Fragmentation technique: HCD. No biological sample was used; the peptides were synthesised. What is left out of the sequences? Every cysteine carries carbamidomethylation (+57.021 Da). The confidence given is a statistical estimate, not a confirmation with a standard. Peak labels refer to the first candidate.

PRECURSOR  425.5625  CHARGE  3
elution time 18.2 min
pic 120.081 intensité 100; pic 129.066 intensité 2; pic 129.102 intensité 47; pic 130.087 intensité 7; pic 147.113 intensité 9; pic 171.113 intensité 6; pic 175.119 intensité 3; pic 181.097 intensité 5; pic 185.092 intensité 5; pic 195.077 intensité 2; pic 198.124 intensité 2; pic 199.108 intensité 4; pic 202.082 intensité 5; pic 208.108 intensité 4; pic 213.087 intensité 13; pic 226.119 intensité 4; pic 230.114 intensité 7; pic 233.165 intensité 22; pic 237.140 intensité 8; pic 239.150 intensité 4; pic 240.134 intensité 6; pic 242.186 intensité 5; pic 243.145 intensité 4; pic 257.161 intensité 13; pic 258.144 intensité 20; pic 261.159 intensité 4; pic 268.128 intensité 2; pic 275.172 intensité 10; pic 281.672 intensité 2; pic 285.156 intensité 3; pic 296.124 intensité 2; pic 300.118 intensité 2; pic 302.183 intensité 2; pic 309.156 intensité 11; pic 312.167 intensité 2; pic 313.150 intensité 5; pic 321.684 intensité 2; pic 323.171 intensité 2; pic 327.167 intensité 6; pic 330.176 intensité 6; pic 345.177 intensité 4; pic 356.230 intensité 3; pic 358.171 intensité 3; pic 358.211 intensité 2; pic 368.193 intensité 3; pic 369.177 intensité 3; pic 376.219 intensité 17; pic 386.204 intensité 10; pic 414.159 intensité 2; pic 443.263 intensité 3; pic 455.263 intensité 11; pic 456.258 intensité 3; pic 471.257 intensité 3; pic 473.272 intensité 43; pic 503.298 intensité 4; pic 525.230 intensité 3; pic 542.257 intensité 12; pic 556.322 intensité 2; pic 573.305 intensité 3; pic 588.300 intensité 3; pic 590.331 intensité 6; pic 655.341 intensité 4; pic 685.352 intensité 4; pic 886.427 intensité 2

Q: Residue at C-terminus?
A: The residue is lysine (K).

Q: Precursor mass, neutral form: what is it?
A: Using (m/z − 1.00728) × 3, the mass is 1273.666 Da.

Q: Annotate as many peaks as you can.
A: 120.081 (imm(F)), 129.102 (y1-H2O), 130.087 (y1-NH3), 147.113 (y1), 171.113 (int PT-CO), 181.097 (int PT-H2O), 185.092 (int SP), 199.108 (int PT), 202.082 (int NS), 213.087 (int PD), 230.114 (int TQ), 233.165 (a2), 237.140 (y4(2+)), 242.186 (int LK), 243.145 (int KN), 257.161 (y2-H2O), 258.144 (y2-NH3), 261.159 (b2), 275.172 (y2), 300.118 (int SPD), 309.156 (int PTQ-H2O), 312.167 (int KNS-H2O), 327.167 (int PTQ), 330.176 (int KNS), 356.230 (int LKN), 358.211 (y3-H2O), 376.219 (y3), 414.159 (int NSPD), 443.263 (int LKNS), 455.263 (y4-H2O), 473.272 (y4), 503.298 (b4), 573.305 (b5-NH3), 588.300 (y5), 590.331 (b5), 685.352 (y6), 886.427 (y8)

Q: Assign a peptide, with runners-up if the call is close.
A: FLKNSPDPTQK (very high, 99%)

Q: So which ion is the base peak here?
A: That peak, m/z 120.081, is imm(F): the immonium ion of phenylalanine.

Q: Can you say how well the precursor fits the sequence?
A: Since the calculated m/z is 425.5628, the error works out to -0.8 ppm.